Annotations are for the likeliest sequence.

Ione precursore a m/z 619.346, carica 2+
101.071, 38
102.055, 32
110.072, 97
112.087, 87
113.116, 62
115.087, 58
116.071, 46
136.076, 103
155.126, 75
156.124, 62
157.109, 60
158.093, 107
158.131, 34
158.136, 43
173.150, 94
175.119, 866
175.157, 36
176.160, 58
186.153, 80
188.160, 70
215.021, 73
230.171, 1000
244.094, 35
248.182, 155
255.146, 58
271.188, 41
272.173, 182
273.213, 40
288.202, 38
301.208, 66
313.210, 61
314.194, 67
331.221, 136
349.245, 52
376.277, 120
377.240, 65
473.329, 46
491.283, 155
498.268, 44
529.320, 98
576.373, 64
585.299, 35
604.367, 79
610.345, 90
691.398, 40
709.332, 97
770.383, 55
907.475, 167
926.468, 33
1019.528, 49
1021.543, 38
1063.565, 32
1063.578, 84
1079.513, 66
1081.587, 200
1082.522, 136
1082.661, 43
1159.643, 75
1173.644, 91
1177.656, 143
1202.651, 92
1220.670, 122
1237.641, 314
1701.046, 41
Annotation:
| m/z | ion |
|---|---|
| 175.119 | y1+ |
| 331.221 | y2+ |
| 377.240 | b1+ |
| 491.283 | b2+ |
| 604.367 | b3+ |
| 691.398 | b4+ |
| 907.475 | b6+ |
| 1063.578 | b7+ |
| 157.109 | y1-H2O+ |
| 158.093 | y1-NH3+ |
| 313.210 | y2-H2O+ |
| 314.194 | y2-NH3+ |
| 349.245 | a1+ |
| 576.373 | a3+ |
| 610.345 | prec-H2O++ |
| 112.087 | imm(R-NH3) |
| 230.171 | tag ion |
First choice: (tmt)-FNISTDRR
Match probability: 0.98
PTMs: a TMT 6/10/11-plex tag on the N-terminus
Monoisotopic mass: 1236.6778 Da
Explained intensity: 47%
Cleavages seen: 6 of 7
Protein match: Cold shock domain-containing protein E1 (CSDE1, O75534)
Organism: Homo sapiens
Order not shown by the fragments: T5-D6

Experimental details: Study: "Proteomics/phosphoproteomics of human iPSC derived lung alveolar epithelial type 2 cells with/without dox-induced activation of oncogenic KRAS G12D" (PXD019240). The sample originates from Homo sapiens. Digestion of the proteins employed trypsin. Acquisition was done on Q Exactive HF-X. Peaks come from MaxQuant's processed lists, in which most multiply charged fragments are given as 1+.